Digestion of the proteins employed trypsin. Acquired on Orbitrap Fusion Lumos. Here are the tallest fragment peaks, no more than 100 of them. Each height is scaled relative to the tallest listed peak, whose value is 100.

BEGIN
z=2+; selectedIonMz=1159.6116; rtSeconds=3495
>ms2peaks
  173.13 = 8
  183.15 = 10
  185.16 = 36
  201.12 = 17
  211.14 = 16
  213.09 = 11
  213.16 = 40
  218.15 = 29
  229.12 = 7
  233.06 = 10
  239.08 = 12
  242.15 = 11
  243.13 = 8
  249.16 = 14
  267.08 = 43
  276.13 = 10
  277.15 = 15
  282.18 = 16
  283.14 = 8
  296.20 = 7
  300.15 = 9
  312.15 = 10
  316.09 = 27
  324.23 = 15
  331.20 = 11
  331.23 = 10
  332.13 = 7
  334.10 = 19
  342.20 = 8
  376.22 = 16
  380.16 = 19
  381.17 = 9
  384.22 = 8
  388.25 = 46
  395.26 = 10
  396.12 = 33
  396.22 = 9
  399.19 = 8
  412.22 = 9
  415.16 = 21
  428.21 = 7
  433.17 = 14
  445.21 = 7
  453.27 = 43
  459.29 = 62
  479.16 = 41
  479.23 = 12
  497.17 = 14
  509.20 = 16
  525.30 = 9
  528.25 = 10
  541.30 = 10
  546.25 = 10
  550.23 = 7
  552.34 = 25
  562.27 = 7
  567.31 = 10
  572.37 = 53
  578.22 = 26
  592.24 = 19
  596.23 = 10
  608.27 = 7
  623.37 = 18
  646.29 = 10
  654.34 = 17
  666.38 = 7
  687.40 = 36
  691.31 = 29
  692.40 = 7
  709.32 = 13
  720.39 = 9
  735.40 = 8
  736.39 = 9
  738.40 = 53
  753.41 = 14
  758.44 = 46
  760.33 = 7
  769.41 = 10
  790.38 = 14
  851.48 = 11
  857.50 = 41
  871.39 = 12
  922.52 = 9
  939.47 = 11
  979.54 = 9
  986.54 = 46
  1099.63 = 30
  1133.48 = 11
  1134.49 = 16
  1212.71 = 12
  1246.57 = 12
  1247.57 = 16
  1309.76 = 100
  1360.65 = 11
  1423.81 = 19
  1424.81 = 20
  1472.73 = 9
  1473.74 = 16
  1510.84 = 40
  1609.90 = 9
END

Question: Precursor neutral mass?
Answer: Neutral mass = 2 × (m/z − 1.00728) = 2317.209 Da.

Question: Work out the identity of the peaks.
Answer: 218.15 y2, 331.23 y3, 388.25 y4, 459.29 y5, 572.37 y6, 687.40 y7, 758.44 y8, 857.50 y9, 986.54 y10, 1099.63 y11, 1212.71 y12, 1309.76 y13, 1423.81 y14, 1510.84 y15, 1609.90 y16, 213.16 b2, 376.22 b3, 479.23 b4, 608.27 b5, 709.32 b6, 201.12 y2-NH3, 691.31 b6-H2O, 790.38 b7-H2O, 185.16 a2, 183.15 int PL-CO, 211.14 int PL, 229.12 int EV, 233.06 int CE, 239.08 int YC-CO, 242.15 int IAG, 243.13 int LE, 249.16 int LY-CO, 267.08 int YC, 277.15 int LY, 300.15 int EVA, 316.09 int CET-H2O, 324.23 int PLL, 334.10 int CET, 342.20 int LEV, 380.16 int LYC, 396.12 int YCE, 412.22 int SNPL, 433.17 int CETV, 453.27 int PLLE, 497.17 int YCET, 509.20 int LYCE, 552.34 int PLLEV, 623.37 int PLLEVA, 1424.81 y14 iso1

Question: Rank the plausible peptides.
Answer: VLYCETVSNPLLEVADIAGLAK (99%)

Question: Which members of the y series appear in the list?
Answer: y2, y3, y4, y5, y6, y7, y8, y9, y10, y11, y12, y13, y14, y15 and y16.